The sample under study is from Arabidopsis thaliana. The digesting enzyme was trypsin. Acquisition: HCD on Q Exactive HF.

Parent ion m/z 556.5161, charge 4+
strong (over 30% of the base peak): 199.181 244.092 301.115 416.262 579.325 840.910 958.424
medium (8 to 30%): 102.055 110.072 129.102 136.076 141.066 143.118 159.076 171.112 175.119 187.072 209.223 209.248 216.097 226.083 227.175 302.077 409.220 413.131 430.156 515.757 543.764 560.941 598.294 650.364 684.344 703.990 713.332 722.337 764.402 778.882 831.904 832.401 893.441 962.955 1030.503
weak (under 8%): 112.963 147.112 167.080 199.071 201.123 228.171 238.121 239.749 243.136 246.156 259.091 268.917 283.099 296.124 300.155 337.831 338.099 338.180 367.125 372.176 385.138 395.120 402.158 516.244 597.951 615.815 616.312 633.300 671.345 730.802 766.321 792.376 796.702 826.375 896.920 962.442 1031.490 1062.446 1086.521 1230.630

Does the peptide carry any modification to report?
None.

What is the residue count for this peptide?
It has 20 residues.

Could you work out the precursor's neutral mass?
2222.035 Da, found by subtracting 1.00728 from the m/z and multiplying the difference by 4.

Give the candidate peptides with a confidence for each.
#1 IGENEPSEHSIHENAYGLAR - 0.99

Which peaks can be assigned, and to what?
102.06 = immonium E, 110.07 = immonium H, 136.08 = immonium Y, 143.12 = a2, 159.08 = int GE-28, 171.11 = b2, 175.12 = y1, 187.07 = int GE, 201.12 = int SI, 216.10 = int EN-28, 226.08 = int EN-18, 244.09 = int EN, 246.16 = y2, 300.16 = b3, 301.12 = int GEN, 338.18 = int HSI, 416.26 = y4, 430.16 = int GENE, 515.76 = y9(2+), 560.94 = y15(3+), 579.33 = y5, 615.82 = y11(2+), 616.31 = y11(2+) M+1, 650.36 = y6, 684.34 = y12(2+), 703.99 = y19(3+), 764.40 = y7, 792.38 = y14(2+), 831.90 = y15-18(2+), 832.40 = y15-17(2+), 840.91 = y15(2+), 893.44 = y8, 896.92 = y16-17(2+), 962.44 = y17(2+), 1030.50 = y9, 1062.45 = b10-18, 1230.63 = y11

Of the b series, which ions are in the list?
b2 and b3.

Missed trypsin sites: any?
None were missed.

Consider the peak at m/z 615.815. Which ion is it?
m/z 615.815, ion y11(2+), the last 11 residues (SIHENAYGLAR), charge 2+.

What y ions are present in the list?
y1, y2, y4, y5, y6, y7, y8, y9, y11, y12, y14, y15, y17 and y19.